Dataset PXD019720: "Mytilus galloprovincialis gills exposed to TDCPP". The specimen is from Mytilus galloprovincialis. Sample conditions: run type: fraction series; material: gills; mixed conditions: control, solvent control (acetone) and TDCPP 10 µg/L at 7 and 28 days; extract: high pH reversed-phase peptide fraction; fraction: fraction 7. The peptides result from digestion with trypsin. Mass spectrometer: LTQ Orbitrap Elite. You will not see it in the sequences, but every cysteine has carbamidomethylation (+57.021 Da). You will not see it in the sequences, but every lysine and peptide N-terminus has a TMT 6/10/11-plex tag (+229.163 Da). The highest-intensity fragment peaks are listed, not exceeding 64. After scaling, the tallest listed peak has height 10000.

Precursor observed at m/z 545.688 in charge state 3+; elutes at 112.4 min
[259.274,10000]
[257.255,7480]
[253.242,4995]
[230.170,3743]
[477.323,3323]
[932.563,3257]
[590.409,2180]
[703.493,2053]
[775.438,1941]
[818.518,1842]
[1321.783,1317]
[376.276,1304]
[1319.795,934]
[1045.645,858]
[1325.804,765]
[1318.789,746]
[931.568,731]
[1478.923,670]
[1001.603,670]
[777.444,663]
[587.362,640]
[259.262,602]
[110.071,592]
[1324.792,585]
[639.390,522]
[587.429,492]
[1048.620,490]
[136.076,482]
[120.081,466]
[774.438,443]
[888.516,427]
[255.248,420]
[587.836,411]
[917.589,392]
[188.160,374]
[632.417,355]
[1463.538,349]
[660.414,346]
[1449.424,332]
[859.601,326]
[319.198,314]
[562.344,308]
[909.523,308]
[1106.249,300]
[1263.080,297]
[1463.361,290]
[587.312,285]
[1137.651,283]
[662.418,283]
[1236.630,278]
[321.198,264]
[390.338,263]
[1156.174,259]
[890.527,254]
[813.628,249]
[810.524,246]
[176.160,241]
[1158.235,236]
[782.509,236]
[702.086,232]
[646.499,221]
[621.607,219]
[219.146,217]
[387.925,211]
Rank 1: KMVDIITK (99%)
Mods: only the fixed ones
Elemental formula: C66[13C]12H138N13[15N]3O18S
Theoretical neutral mass: 1634.0409 Da
Share of listed intensity explained: 31%
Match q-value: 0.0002
Organism: Mytilus galloprovincialis
Neutral mass: 1634.042 Da
Residues the ladder does not order: none
Interpreted peaks:
- 230.170: whole tag
- 376.276: y1
- 477.323: y2
- 587.429: b1
- 590.409: y3
- 703.493: y4
- 818.518: y5
- 917.589: y6
- 932.563: b4
- 1045.645: b5
- 1048.620: y7